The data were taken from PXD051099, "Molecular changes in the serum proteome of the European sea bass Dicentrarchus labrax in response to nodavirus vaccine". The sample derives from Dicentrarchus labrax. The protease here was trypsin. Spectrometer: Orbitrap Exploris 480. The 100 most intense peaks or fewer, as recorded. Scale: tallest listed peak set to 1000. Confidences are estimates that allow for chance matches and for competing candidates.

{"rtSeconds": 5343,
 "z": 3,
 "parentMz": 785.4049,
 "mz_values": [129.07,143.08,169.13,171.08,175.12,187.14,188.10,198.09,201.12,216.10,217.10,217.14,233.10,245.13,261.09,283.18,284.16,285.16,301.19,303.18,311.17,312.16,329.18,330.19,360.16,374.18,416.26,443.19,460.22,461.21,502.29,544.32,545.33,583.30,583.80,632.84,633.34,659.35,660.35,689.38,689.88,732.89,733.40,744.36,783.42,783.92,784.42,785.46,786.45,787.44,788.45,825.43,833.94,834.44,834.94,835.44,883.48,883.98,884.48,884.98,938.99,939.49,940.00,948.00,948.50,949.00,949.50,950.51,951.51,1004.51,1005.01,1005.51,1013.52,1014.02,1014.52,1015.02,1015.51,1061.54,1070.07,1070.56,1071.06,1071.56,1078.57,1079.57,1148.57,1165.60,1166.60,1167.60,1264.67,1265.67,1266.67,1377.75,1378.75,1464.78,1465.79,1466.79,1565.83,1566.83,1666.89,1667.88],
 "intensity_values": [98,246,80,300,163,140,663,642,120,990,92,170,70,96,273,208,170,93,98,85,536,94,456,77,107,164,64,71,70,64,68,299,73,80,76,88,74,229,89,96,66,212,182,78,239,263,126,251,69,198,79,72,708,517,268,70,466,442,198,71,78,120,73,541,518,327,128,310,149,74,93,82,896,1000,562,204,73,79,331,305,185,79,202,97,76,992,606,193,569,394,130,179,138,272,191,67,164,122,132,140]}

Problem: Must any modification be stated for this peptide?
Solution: No, none to report.

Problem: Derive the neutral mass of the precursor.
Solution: 2353.193 Da, which is the difference m/z − 1.00728 multiplied by 3.

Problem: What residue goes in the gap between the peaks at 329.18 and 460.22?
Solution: The two peaks differ by 131.04; this matches methionine (M), residue mass 131.04.

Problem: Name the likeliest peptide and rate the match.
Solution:
1) NTIMEVTTSLVSQYKDQLQR, probability 99%

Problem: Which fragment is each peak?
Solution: 175.12 is y_1 | 188.10 is a_2 | 198.09 is b_2-H2O | 201.12 is internal VT | 216.10 is b_2 | 217.10 is b_2 13C | 217.14 is internal IM-CO | 233.10 is internal ME-CO | 245.13 is internal IM | 261.09 is internal ME | 301.19 is a_3 | 303.18 is y_2 | 311.17 is b_3-H2O | 329.18 is b_3 | 360.16 is internal MEV | 374.18 is internal IME | 416.26 is y_3 | 443.19 is b_4-NH3 | 460.22 is b_4 | 461.21 is internal MEVT | 544.32 is y_4 | 545.33 is y_4 13C | 583.30 is y_9^2 | 583.80 is y_9^2 13C | 632.84 is y_10^2 | 633.34 is y_10^2 13C | 659.35 is y_5 | 660.35 is y_5 13C | 689.38 is y_11^2 | 689.88 is y_11^2 13C | 732.89 is y_12^2 | 733.40 is y_12^2 13C | 783.42 is y_13^2 | 783.92 is y_13^2 13C | 784.42 is y_13^2 13C2 | 787.44 is y_6 | 788.45 is y_6 13C | 825.43 is y_14-NH3^2 | 833.94 is y_14^2 | 834.44 is y_14^2 13C | 834.94 is y_14^2 13C2 | 835.44 is y_14^2 13C3 | 883.48 is y_15^2 | 883.98 is y_15^2 13C | 884.48 is y_15^2 13C2 | 884.98 is y_15^2 13C3 | 938.99 is y_16-H2O^2 | 939.49 is y_16-NH3^2 | 940.00 is y_16-NH3^2 13C | 948.00 is y_16^2 | 948.50 is y_16^2 13C | 949.00 is y_16^2 13C2 | 949.50 is y_16^2 13C3 | 950.51 is y_7 | 951.51 is y_7 13C | 1004.51 is y_17-H2O^2 | 1013.52 is y_17^2 | 1014.02 is y_17^2 13C | 1014.52 is y_17^2 13C2 | 1015.02 is y_17^2 13C3 | 1061.54 is y_8-NH3 | 1070.07 is y_18^2 | 1070.56 is y_18^2 13C | 1071.06 is y_18^2 13C2 | 1071.56 is y_18^2 13C3 | 1078.57 is y_8 | 1079.57 is y_8 13C | 1148.57 is y_9-NH3 | 1165.60 is y_9 | 1166.60 is y_9 13C | 1167.60 is y_9 13C2 | 1264.67 is y_10 | 1265.67 is y_10 13C | 1266.67 is y_10 13C2 | 1377.75 is y_11 | 1378.75 is y_11 13C | 1464.78 is y_12 | 1465.79 is y_12 13C | 1466.79 is y_12 13C2 | 1565.83 is y_13 | 1566.83 is y_13 13C | 1666.89 is y_14 | 1667.88 is y_14 13C

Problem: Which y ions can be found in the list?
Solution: y1, y2, y3, y4, y5, y6, y7, y8, y9, y10, y11, y12, y13, y14, y15, y16, y17 and y18.

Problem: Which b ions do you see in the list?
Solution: b2, b3 and b4.